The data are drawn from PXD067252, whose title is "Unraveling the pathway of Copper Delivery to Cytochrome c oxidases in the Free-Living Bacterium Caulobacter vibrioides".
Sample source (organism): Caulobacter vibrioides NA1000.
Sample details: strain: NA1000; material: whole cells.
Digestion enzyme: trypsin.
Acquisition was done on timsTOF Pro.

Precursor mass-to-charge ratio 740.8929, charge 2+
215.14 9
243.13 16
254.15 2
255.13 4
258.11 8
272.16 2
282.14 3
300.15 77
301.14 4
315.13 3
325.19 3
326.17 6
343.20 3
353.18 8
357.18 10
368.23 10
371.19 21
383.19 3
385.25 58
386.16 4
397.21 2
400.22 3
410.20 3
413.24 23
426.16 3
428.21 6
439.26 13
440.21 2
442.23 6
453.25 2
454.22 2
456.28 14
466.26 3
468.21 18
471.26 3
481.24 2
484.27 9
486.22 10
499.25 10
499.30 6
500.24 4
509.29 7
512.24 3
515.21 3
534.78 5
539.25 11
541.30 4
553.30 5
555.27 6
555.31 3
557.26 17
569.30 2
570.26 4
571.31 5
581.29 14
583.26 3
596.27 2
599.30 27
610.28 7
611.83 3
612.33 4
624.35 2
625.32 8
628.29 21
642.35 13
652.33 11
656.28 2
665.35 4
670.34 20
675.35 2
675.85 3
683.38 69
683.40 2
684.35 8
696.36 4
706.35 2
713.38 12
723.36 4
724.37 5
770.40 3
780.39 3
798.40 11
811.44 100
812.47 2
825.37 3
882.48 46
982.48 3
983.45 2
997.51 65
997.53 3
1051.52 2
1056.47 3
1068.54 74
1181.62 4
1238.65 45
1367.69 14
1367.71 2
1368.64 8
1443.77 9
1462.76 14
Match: IEGLADAAGPSNPLR
Estimated probability: 0.99
Lower-ranked matches: nothing close
Elemental formula: C63H105N19O22
Mass error: +2.1 ppm
Backbone bonds with an ion: 9 of 14
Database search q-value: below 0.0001
Species: Caulobacter vibrioides
Precursor neutral mass: 1479.771 Da
Order taken from the database: A8-G9, P10-S11, N12-R15
Interpreted peaks:
* 811.44 = y8
* 300.15 = b3
* 1068.54 = y11
* 683.38 = y6
* 997.51 = y10
* 385.25 = a4
* 882.48 = y9
* 1238.65 = y13
* 599.30 = b6
* 413.24 = b4
* 371.19 = EGLA internal
* 670.34 = b7
* 243.13 = b2
* 581.29 = b6-18
* 1367.69 = y14
* 456.28 = a5
* 642.35 = a7
* 798.40 = b9
* 652.33 = b7-18
* 357.18 = GLAD internal
* 499.25 = y10^2+
* 368.23 = y3-17
* 215.14 = a2
* 484.27 = b5
* 684.35 = y14^2+
* 258.11 = ADA internal
* 499.30 = y4
* 534.78 = y11^2+
* 571.31 = a6
* 723.36 = b8-18
* 1181.62 = y12
* 282.14 = b3-18
* 770.40 = a9
* 780.39 = b9-18
* 982.48 = b11
* 466.26 = b5-18
* 315.13 = DAAG internal
* 325.19 = NPL internal
* 1051.52 = y11-17
* 272.16 = a3